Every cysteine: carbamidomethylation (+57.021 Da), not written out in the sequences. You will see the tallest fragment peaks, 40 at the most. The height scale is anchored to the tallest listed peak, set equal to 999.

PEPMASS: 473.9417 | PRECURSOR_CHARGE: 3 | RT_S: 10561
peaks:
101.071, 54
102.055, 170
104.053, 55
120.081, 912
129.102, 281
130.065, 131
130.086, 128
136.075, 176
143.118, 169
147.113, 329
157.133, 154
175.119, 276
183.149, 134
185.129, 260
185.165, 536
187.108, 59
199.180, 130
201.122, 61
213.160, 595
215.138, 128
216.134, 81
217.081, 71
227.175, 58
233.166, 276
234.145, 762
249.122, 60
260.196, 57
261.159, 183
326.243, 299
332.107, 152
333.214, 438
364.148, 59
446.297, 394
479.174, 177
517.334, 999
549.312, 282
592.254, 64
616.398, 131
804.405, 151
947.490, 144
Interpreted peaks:
- 120.08: imm(F)
- 129.10: y_1-H2O
- 130.09: y_1-NH3
- 147.11: y_1
- 157.13: int. AL-CO
- 185.13: int. AL
- 185.17: a_2
- 187.11: int. VS
- 199.18: int. LL-CO
- 213.16: b_2
- 215.14: y_4-NH3++
- 216.13: y_2-H2O
- 217.08: int. TD
- 227.18: int. LL
- 233.17: int. LF-CO
- 234.15: y_2
- 249.12: int. FT
- 261.16: int. LF
- 326.24: b_3
- 332.11: int. TDD
- 333.21: y_3
- 364.15: int. FTD
- 446.30: y_4
- 479.17: int. FTDD
- 517.33: y_5
- 616.40: y_6
- 804.41: b_7
Assignment: VLLFTDDVALVSK
Estimated probability: 0.99
Elemental formula: C66H110N14O20 | Mass error: +0.8 ppm | Explained intensity: 81% | Backbone bonds with an ion: 8 of 12 | Stretches of unproven order: V1-L2, F4-D7

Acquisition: The sample was taken from Homo sapiens. Conditions of this sample: material: colorectal tissue, microdissected cells (FFPE); clinical group: adenoma. The protein sample was treated with trypsin for digestion. Fragmented using HCD.